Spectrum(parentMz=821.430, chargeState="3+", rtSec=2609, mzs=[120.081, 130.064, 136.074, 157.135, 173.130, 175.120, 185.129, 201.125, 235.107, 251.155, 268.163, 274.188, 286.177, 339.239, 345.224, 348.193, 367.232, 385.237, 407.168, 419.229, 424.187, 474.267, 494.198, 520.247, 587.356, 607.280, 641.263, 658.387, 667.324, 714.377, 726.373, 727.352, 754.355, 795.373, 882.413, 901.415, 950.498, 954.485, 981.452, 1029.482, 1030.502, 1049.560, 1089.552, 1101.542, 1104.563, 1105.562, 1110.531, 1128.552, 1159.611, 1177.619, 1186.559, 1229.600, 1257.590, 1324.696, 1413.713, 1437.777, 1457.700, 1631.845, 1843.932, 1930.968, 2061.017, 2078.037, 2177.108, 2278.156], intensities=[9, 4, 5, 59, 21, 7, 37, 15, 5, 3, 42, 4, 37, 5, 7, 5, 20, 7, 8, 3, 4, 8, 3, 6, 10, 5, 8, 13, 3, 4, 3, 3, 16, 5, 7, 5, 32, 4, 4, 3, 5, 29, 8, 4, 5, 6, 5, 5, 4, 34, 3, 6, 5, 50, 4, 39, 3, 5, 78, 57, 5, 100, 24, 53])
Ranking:
* AITVFSPDGHLFQVEYALEAVR (99%)
Molecular formula: C114H172N28O33 | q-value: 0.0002 | Observed mass: 2461.268 Da | Order taken from the database: A1-I2, P7-D8, G9-H10, E15-Y16
Peak identities: {"120.081": "Imm-F", "136.074": "Imm-Y", "157.135": "a2", "173.130": "internal TV-CO", "175.120": "y1", "185.129": "b2", "201.125": "internal TV", "235.107": "internal FS", "268.163": "b3-H2O", "274.188": "y2", "286.177": "b3", "345.224": "y3", "348.193": "internal TVF", "367.232": "b4-H2O", "407.168": "internal PDGH", "474.267": "y4", "587.356": "y5", "658.387": "y6", "667.324": "internal PDGHLF", "726.373": "y19 3+", "950.498": "y8", "1030.502": "y18-H2O 2+", "1049.560": "y9", "1159.611": "y10-H2O", "1177.619": "y10", "1324.696": "y11", "1413.713": "b13", "1437.777": "y12", "1631.845": "y14", "1843.932": "y16", "1930.968": "y17", "2061.017": "y18-NH3", "2078.037": "y18", "2177.108": "y19", "2278.156": "y20"}

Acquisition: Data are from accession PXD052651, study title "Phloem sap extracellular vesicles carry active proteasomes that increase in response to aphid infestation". The sample originates from Cucumis melo var. momordica. Conditions of this sample: material: phloem sap extracellular vesicles. Digestion of the proteins employed trypsin. Acquired on TripleTOF 5600.